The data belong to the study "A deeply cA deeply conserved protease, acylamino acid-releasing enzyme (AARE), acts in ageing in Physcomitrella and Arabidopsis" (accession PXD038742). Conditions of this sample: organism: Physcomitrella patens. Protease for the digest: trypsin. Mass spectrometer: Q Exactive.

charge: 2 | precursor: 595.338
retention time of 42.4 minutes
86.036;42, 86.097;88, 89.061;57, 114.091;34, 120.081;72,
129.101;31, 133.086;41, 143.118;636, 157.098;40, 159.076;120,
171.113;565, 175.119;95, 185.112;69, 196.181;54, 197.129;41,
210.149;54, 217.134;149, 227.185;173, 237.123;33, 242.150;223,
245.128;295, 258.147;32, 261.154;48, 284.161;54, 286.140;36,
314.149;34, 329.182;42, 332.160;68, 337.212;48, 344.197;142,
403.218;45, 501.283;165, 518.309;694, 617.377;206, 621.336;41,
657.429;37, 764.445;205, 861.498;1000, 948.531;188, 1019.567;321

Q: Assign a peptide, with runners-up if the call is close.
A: AVASPFVPFVR (very high, 99%)

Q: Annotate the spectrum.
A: 175.119 (y1 +R) | 518.309 (y4 +PFV) | 617.377 (y5 +V) | 764.445 (y6 +F) | 861.498 (y7 +P) | 948.531 (y8 +S) | 1019.567 (y9 +A) | 171.113 (b2 +AV) | 242.150 (b3 +A) | 329.182 (b4 +S) | 501.283 (y4-NH3) | 143.118 (a2) | 159.076 (int AS) | 197.129 (int VP) | 217.134 (int PF-CO) | 245.128 (int PF) | 258.147 (int VAS) | 314.149 (int SPF-H2O) | 332.160 (int SPF) | 344.197 (int PFV) | 120.081 (immonium F)